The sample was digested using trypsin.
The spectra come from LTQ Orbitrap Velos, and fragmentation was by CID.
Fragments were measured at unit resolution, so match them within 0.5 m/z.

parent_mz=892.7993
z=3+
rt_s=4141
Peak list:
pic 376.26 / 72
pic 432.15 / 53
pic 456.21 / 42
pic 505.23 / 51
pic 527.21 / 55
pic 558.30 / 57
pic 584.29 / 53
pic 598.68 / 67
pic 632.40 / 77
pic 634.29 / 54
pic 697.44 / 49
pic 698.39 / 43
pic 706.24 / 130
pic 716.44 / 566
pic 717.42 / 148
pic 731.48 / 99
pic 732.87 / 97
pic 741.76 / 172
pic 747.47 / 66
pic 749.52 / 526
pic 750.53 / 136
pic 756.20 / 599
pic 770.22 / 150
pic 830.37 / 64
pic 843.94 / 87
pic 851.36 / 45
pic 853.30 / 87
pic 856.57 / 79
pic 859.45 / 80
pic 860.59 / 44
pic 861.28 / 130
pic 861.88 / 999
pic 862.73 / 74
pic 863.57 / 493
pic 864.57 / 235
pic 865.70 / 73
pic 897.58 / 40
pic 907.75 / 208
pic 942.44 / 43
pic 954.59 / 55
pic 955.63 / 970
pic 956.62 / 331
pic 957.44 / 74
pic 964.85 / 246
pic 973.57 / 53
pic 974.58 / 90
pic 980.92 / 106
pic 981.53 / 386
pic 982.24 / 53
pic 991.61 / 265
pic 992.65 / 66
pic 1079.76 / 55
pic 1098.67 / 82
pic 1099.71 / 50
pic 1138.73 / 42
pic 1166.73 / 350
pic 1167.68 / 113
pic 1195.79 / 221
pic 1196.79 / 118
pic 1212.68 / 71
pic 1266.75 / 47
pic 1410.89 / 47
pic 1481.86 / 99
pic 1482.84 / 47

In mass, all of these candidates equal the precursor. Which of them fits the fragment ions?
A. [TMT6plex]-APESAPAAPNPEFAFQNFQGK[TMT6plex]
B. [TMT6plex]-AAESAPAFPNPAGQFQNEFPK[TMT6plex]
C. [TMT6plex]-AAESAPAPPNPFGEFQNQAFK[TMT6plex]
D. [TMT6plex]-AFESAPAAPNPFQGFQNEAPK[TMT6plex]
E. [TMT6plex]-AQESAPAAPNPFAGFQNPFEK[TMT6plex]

E.

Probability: 0.99
Annotated peaks:
376.26 y(1)
558.30 b(3)
632.40 b(11)++
706.24 b(12)++
716.44 b(5)
717.42 b(5) isotope
731.48 y(4)-H2O
741.76 b(13)++
749.52 y(4)
750.53 y(4) isotope
756.20 y(11)++
770.22 b(14)++
856.57 a(7)
861.88 y(13)++
863.57 y(5)
864.57 y(5) isotope
907.75 b(16)++
955.63 b(8)
956.62 b(8) isotope
964.85 b(17)++
973.57 y(6)-H2O
974.58 y(6)-NH3
980.92 y(16)++
991.61 y(6)
992.65 y(6) isotope
1138.73 y(7)
1166.73 b(10)
1167.68 b(10) isotope
1195.79 y(8)
1196.79 y(8) isotope
1266.75 y(9)
1410.89 b(12)
1481.86 b(13)
1482.84 b(13) isotope